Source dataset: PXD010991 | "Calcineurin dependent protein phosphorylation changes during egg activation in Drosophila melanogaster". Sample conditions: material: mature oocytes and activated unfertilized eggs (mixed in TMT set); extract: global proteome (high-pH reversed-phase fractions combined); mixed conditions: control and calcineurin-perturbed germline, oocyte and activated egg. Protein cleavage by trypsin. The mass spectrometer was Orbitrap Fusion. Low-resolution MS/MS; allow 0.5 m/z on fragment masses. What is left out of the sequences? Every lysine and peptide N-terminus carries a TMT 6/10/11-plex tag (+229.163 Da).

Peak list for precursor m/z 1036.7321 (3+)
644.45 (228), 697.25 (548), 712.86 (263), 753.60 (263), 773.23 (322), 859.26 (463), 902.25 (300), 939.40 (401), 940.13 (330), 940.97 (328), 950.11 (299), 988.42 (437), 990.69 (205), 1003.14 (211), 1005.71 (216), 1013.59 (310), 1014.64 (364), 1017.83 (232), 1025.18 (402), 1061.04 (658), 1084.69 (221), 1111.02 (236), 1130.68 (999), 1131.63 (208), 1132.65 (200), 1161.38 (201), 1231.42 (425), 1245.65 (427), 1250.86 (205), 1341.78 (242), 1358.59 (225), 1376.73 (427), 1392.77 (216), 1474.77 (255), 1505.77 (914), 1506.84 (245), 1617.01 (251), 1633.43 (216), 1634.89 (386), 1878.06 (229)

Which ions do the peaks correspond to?
y(8) = 859.26, y(9) = 988.42, y(11) = 1231.42, b(4) = 644.45, b(5) = 773.23, b(8) = 1130.68, b(9) = 1245.65, b(10) = 1392.77, b(11) = 1505.77, b(11)^2+ = 753.60, b(12) = 1634.89, b(14) = 1878.06, b(14)^2+ = 939.40, b(16)^2+ = 1061.04, b(8) iso1 = 1131.63, b(11) iso1 = 1506.84

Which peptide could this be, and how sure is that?
EGDLEEDIDM[Oxidation]IENENEEEGS[Phospho]DDGAE
Match confidence: confident

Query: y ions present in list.
y8, y9 and y11.

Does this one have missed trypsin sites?
Zero.

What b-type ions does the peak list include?
b4, b5, b8, b9, b10, b11, b12, b14 and b16.

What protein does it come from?
Interleukin enhancer-binding factor 2 homolog (CG5641, Q9VG73), residues 372 to 396.